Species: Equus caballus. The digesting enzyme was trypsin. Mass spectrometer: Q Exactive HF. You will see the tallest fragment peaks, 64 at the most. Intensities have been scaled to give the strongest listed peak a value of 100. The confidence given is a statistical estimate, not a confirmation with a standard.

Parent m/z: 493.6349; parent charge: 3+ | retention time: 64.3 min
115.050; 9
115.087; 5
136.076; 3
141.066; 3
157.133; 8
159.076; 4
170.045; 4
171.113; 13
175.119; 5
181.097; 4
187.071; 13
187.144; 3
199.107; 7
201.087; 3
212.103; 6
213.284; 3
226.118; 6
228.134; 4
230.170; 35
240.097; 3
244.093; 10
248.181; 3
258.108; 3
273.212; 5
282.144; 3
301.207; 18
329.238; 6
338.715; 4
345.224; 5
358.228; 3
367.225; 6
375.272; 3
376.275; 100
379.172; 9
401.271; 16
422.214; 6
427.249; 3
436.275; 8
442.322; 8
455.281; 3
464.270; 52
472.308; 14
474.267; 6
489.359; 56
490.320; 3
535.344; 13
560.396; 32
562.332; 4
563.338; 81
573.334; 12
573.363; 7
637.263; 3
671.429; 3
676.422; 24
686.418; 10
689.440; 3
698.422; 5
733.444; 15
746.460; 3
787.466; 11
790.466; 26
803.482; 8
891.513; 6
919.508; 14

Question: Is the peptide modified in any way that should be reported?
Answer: Yes, it carries a TMT 6/10/11-plex tag on the N-terminus and a TMT 6/10/11-plex tag on K10.

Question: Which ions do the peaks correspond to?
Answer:
y1+	376.275
y2+	489.359
y3+	560.396
y4+	689.440
y4++	345.224
y5+	746.460
y6+	803.482
b1+	301.207
b2+	464.270
b3+	563.338
b4+	676.422
b5+	733.444
b6+	790.466
b7+	919.508
y4-H2O+	671.429
a1+	273.212
a2+	436.275
a3+	535.344
a7+	891.513
int(GG)	115.050
int(GE-CO)	159.076
int(LG)	171.113
int(GE)	187.071
int(EA)	201.087
int(LGG)	228.134
int(GEA-H2O)	240.097
int(GGE)	244.093
int(GEA)	258.108
Y immonium	136.076
whole tag	230.170

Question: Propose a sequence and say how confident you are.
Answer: [+229.1629]-AYVLGGEALK[+229.1629] (99%)

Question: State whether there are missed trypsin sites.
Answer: Count: 0.

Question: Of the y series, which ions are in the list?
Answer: y1, y2, y3, y4, y5 and y6.